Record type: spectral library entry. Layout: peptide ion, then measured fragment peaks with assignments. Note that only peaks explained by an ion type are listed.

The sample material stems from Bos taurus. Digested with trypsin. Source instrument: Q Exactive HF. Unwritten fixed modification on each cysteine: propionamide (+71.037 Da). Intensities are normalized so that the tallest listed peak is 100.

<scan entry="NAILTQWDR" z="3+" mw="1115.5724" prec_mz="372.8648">
<mass_to_charge>705.331 587.256 476.226 299.171 290.145 271.175 230.102 186.087 175.119 159.091 158.092 101.071 86.097 84.045</mass_to_charge>
<h>4 10 23 24 8 6 8 15 36 9 12 11 100 30</h>
<assignment>"y5" "y4-NH3" "y3" "b3" "y2" "a3" "y3-NH3++" "b2" "y1" "imm. W" "a2" "imm. Q" "imm. L/I" "imm. Q-NH3"</assignment>
</scan>
Certainty: confident, 99%

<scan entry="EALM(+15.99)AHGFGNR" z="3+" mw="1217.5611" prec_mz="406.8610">
<mass_to_charge>758.367 687.332 550.272 545.268 513.265 509.748 493.250 477.749 453.206 444.696 421.206 379.688 356.140 346.184 344.169 340.169 332.162 296.159 261.127 209.103 201.087 195.089 185.129 183.076 181.109 175.118 173.092 158.093 157.134 120.081 110.071 102.055 86.097</mass_to_charge>
<h>10 13 52 3 4 16 8 18 53 2 23 22 3 17 49 11 3 9 4 15 3 3 2 13 4 10 9 3 6 9 16 7 100</h>
<assignment>"y7" "y6" "y5" "y10++" "y10-CH4SO++" "y9++" "y4" "y9-CH4SO++" "y8++" "y8-NH3++" "y8-CH4SO++" "y7++" "M(+15.99)AH internal" "y3" "y6++" "y9+++" "ALM(+15.99) internal" "b3-H2O" "LM(+15.99) internal" "AH internal" "b2" "HG internal" "AL internal" "b2-H2O" "AH-CO internal" "y1" "a2" "y1-NH3" "AL-CO internal" "imm. F" "imm. H" "a1" "imm. L/I"</assignment>
</scan>
Certainty: confident, 99%

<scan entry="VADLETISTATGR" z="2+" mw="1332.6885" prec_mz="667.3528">
<mass_to_charge>1048.568 935.490 806.431 705.386 592.305 286.140 232.141 175.119 171.113 143.118 102.056</mass_to_charge>
<h>22 75 78 38 100 87 17 62 39 31 22</h>
<assignment>"y10" "y9" "y8" "y7" "y6" "b3" "y2" "y1" "b2" "a2" "imm. E"</assignment>
</scan>
Certainty: confident, 99%

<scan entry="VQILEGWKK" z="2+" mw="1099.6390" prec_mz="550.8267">
<mass_to_charge>984.550 873.522 760.434 647.350 518.309 492.779 492.283 341.217 275.209 228.134 211.108 200.139 147.112 130.086 129.102 102.055 101.071 86.097 84.081 84.045</mass_to_charge>
<h>6 51 22 15 15 17 8 12 9 78 20 22 30 11 54 14 6 100 29 7</h>
<assignment>"y8-NH3" "y7" "y6" "y5" "y4" "y8-NH3++" "y8-H2O++" "b3" "y2" "b2" "b2-NH3" "a2" "y1" "y1-NH3" "y1-H2O" "imm. E" "imm. Q" "imm. L/I" "imm. K-NH3" "imm. E-H2O"</assignment>
</scan>
Certainty: confident, 99%

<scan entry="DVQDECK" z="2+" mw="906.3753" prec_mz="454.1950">
<mass_to_charge>693.281 676.261 675.275 565.228 450.204 432.192 338.141 325.146 321.160 215.104 187.108 147.112 130.086 129.102 102.055 101.071 88.040 84.081 84.045 72.081</mass_to_charge>
<h>9 16 4 15 4 7 12 6 15 17 100 9 4 20 6 16 8 14 9 20</h>
<assignment>"y5" "y5-NH3" "y5-H2O" "y4" "y3" "y3-H2O" "y5-H2O++" "b3-H2O" "y2" "b2" "a2" "y1" "y1-NH3" "y1-H2O" "imm. E" "imm. Q" "a1" "imm. K-NH3" "imm. E-H2O" "imm. V"</assignment>
</scan>
Certainty: confident, 99%